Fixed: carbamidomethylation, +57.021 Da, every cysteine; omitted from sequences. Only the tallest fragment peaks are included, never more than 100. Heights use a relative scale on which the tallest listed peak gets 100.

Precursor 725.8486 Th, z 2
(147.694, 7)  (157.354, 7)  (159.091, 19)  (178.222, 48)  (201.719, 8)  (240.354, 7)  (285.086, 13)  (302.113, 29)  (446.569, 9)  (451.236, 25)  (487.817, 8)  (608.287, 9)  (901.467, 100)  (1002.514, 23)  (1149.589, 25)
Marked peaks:
y6: 901.467
y6++: 451.236
y7: 1002.514
y8: 1149.589
b2: 302.113
Imm-W: 159.091
Assignment: WDFTPCK[+114.0429]NLR
Match confidence: 90%
Elemental formula: C64H95N19O18S | Monoisotopic mass: 1449.6823 Da | Share of listed intensity explained: 65% | Protein: V-type proton ATPase catalytic subunit A (ATP6V1A, P38606) | Protein positions: 133-142 | Organism: Homo sapiens | Order taken from the database: W1-D2, P5-R10

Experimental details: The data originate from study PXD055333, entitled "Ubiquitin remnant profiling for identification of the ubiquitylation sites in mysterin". Sampled organism(s): Homo sapiens. Digest: trypsin. Data were collected with HCD fragmentation on Orbitrap Fusion Lumos.